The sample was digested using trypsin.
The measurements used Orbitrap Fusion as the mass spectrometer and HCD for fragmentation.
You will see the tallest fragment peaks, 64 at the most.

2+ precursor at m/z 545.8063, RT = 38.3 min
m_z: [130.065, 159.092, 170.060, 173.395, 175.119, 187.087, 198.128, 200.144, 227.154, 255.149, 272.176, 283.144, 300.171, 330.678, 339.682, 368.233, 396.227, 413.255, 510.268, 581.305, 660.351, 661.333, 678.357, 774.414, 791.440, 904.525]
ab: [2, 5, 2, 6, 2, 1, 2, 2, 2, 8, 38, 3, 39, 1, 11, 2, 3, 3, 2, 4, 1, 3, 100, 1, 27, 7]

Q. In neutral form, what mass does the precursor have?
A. With 1.00728 as the proton mass, (m/z − 1.00728) × 2 = 1089.598 Da.

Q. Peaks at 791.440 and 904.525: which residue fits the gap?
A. Observed 113.085, residue mass 113.084, matched to leucine or isoleucine (L/I).

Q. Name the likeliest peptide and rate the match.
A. WLIPATSFR (0.99)

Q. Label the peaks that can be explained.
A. 159.092 = immonium W; 175.119 = y1; 272.176 = a2; 300.171 = b2; 330.678 = y6-H2O²⁺; 339.682 = y6²⁺; 396.227 = y7²⁺; 413.255 = b3; 510.268 = y4; 581.305 = y5; 660.351 = y6-H2O; 661.333 = y6-NH3; 678.357 = y6; 774.414 = y7-NH3; 791.440 = y7; 904.525 = y8